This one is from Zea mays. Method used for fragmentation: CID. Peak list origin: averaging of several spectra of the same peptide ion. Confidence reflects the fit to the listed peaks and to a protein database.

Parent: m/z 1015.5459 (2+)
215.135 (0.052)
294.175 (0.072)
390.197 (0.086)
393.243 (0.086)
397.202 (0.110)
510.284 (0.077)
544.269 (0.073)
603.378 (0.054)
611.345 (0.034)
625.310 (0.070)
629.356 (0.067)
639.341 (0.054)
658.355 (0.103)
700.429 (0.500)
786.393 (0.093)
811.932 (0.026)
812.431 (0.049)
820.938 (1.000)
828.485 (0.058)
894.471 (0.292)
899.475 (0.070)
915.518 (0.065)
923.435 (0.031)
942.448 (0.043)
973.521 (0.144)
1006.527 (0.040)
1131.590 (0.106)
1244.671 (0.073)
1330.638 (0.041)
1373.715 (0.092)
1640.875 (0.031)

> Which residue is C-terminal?
K = lysine.

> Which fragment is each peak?
294.18 → y2+
393.24 → y3+
603.38 → y5+
700.43 → y6+
828.49 → y7+
915.52 → y8+
1131.59 → y10+
1244.67 → y11+
1373.72 → y12+
1640.88 → y15+
820.94 → y15++
894.47 → y16++
390.20 → b3+
544.27 → b5+
786.39 → b7+
899.48 → b8+
1330.64 → b12+
811.93 → y15-H2O++
812.43 → y15-NH3++
639.34 → b6-H2O+
215.14 → a2+
1006.53 → parent-H2O++
397.20 → internal-PGIE
510.28 → internal-PGIEI
625.31 → internal-PGIEID

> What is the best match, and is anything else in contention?
  ELFPGIEIDTSQPPIVFK 99%

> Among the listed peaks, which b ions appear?
b3, b5, b7, b8 and b12.

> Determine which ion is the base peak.
m/z 820.938 corresponds to y15++, i.e. the last 15 residues (PGIEIDTSQPPIVFK), charge 2+.

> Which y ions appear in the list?
y2, y3, y5, y6, y7, y8, y10, y11, y12, y15 and y16.